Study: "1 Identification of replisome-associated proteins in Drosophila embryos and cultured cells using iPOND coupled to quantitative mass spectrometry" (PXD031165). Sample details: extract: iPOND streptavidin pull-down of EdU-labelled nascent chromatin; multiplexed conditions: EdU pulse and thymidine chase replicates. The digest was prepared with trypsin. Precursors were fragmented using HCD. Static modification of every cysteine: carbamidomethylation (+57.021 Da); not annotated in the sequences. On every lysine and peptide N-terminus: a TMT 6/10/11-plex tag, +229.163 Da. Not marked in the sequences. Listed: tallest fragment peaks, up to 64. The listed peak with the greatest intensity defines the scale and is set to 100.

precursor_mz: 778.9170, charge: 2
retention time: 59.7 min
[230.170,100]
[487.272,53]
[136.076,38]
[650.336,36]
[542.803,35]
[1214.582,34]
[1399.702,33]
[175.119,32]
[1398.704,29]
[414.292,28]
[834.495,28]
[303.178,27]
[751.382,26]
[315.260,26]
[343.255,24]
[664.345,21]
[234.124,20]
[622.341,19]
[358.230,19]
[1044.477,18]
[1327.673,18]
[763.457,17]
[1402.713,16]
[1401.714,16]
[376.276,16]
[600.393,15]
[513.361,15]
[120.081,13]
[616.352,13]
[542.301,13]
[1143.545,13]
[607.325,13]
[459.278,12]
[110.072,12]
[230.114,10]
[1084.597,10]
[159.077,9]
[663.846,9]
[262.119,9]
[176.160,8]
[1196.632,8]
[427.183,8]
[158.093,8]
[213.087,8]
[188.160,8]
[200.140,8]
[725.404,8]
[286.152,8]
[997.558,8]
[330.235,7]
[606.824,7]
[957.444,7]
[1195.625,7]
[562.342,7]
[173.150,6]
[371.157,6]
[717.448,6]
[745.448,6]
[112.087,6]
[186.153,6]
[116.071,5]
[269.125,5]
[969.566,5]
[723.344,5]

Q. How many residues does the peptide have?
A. Its length is 11 residues.

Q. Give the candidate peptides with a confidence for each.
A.
1. IAVSYAYQEQR, very high

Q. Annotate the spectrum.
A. 112.087 [R-NH3 immonium], 136.076 [Y immonium], 158.093 [y1-NH3], 175.119 [y1], 230.170 [tag ion], 286.152 [y2-NH3], 303.178 [y2], 315.260 [a1], 343.255 [b1], 414.292 [b2], 513.361 [b3], 600.393 [b4], 723.344 [y5], 745.448 [b5-H2O], 763.457 [b5], 834.495 [b6], 957.444 [y7], 969.566 [a7], 997.558 [b7], 1044.477 [y8], 1143.545 [y9], 1214.582 [y10]

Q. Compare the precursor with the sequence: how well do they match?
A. The calculated m/z is 778.9171, so the error is -0.2 ppm.

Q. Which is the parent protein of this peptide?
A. isoleucine--tRNA ligase (CG5414-RA, C4XVL0), residues 66 to 76; the same sequence is also encoded elsewhere (other genes: 1).